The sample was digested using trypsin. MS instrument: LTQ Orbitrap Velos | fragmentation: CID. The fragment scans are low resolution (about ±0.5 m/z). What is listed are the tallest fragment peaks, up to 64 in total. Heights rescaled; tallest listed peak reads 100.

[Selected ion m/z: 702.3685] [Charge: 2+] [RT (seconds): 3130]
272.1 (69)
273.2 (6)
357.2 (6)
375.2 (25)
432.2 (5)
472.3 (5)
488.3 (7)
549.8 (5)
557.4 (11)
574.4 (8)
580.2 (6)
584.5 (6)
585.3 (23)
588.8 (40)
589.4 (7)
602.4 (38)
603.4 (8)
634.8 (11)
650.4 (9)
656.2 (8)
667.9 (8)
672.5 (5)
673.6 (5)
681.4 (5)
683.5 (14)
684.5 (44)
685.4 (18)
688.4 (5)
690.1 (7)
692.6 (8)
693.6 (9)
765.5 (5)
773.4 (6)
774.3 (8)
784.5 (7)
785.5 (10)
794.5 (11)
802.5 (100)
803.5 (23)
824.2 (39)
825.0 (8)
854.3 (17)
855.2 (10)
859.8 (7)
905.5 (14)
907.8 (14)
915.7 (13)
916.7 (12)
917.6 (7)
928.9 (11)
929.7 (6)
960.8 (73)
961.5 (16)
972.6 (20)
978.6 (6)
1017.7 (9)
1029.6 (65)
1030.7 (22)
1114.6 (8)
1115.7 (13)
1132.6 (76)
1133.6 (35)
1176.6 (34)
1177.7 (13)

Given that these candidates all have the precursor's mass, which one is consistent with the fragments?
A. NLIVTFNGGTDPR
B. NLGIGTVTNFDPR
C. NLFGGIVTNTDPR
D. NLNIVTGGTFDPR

C.

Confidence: secure, 99%
Marked peaks:
802.5  y7
1132.6  b11
272.1  y2
1029.6  y10
588.8  y11^2
602.4  y5 or b6
1133.6  b11 M+1
1176.6  y11
375.2  b3
803.5  y7 M+1
585.3  b6-17 or y5-17
1030.7  y10 M+1
972.6  y9
683.5  b7-18
915.7  y8
1177.7  y11 M+1
785.5  b8-17 or y7-17
693.6  parent-18^2
1017.7  b10
1114.6  b11-18
574.4  a6
488.3  y4
357.2  b3-18
432.2  b4
472.3  b5-17